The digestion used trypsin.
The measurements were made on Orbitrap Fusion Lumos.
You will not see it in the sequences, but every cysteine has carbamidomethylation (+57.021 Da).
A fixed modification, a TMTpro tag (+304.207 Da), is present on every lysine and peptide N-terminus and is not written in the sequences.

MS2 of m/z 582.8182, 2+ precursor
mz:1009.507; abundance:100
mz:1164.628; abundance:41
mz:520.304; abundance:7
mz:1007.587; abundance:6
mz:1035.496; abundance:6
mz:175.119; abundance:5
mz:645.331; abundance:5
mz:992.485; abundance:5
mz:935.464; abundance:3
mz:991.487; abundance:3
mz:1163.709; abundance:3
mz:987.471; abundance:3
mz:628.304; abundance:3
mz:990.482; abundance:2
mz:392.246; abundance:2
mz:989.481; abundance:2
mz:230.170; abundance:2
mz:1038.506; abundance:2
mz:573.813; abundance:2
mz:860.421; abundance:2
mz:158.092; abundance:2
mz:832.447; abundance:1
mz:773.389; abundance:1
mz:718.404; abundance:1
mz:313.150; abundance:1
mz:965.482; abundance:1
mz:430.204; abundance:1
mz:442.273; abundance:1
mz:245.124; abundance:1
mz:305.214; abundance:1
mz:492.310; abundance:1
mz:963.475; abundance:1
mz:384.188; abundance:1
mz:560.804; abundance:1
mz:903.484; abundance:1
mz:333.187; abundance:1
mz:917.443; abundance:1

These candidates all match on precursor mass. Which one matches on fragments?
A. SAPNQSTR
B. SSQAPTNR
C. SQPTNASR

It is C, SQPTNASR.

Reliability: very strong, 99%
What each peak is: y1 = 175.119, y3 = 333.187, y6 = 645.331, y7 = 773.389, b1 = 392.246, b2 = 520.304, b4 = 718.404, b5 = 832.447, b6 = 903.484, y1-NH3 = 158.092, y2-NH3 = 245.124, y4-NH3 = 430.204, y6-NH3 = 628.304, a2 = 492.310, parent-H2O^2+ = 573.813, parent = 1164.628, whole tag = 305.214